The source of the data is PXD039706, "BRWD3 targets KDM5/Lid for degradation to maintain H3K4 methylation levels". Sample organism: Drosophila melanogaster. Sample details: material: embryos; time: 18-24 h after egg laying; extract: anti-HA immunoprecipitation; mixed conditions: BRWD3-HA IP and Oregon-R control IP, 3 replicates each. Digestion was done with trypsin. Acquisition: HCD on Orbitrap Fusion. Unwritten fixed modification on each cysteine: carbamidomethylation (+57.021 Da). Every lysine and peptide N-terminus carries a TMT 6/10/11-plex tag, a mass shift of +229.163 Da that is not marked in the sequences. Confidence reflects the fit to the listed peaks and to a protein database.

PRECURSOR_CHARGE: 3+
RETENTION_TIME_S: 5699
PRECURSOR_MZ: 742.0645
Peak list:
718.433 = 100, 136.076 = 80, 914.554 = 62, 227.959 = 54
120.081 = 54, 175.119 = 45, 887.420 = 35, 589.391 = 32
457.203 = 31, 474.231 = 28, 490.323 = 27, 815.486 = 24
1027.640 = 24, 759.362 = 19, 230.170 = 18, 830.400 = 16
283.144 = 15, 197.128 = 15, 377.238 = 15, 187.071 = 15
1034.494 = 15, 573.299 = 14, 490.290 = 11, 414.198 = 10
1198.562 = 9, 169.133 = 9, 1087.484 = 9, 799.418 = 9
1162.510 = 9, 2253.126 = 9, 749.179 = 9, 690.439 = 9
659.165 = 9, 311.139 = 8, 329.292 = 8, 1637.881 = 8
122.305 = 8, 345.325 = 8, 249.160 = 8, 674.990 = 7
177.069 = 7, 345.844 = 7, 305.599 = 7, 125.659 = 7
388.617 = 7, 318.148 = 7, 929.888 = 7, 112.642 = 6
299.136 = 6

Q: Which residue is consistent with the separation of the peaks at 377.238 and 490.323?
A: The difference is 113.085, which corresponds to leucine or isoleucine (L/I), residue mass 113.084.

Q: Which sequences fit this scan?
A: FIVEPVIYFGAGEVPSDR (firm)

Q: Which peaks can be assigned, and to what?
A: 175.119 y1 +R, 474.231 y4 +PSD, 573.299 y5 +V, 759.362 y7 +GE, 830.400 y8 +A, 887.420 y9 +G, 1034.494 y10 +F, 377.238 b1 +F, 490.323 b2 +I, 589.391 b3 +V, 718.433 b4 +E, 815.486 b5 +P, 914.554 b6 +V, 1027.640 b7 +I, 457.203 y4-NH3, 690.439 a4, 169.133 int. PV-CO, 187.071 int. GE, 197.128 int. PV, 283.144 int. YF-CO, 311.139 int. YF, 120.081 imm. F, 136.076 imm. Y, 230.170 cleaved tag

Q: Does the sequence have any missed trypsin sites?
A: Missed sites: 0.